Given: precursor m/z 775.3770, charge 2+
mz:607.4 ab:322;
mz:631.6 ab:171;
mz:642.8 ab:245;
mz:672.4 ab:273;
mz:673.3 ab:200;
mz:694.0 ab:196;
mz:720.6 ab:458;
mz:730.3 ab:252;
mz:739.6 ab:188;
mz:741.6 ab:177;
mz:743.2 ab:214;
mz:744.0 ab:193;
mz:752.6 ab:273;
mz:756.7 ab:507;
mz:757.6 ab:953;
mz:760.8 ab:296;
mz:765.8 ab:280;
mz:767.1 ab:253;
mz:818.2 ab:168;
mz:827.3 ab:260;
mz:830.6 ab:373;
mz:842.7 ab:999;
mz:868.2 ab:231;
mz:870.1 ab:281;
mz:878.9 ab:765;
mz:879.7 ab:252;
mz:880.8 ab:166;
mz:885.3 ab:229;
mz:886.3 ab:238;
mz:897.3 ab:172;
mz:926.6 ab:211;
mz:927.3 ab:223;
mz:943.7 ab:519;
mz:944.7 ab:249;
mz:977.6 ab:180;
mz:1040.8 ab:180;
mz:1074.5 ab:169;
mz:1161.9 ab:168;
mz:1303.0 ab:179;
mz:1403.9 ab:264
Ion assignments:
m/z 878.9: y8
m/z 943.7: b10
m/z 720.6: y6
m/z 830.6: b9
m/z 607.4: y5
m/z 672.4: b7
m/z 1403.9: b14
m/z 944.7: b10 isotope
m/z 977.6: y9
m/z 1303.0: b13
m/z 741.6: b8-H2O
Shortlist:
- ATDGDIVSAIMDLTQ, secure
Theoretical neutral mass: 1548.7341 Da
Mass error: +3.4 ppm
Cleavages seen: 6 of 14
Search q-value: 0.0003
Observed mass: 1548.739 Da

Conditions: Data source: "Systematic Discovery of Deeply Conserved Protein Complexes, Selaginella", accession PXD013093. Sample from Selaginella moellendorffii. Sample details: run type: fraction series; material: green tissue; extract: native protein extract, size exclusion chromatography; fraction: SEC fraction 05. Proteolytic enzyme: trypsin. Mass spectrometer used: Orbitrap Fusion Lumos. Fragment tolerance: 0.5 m/z.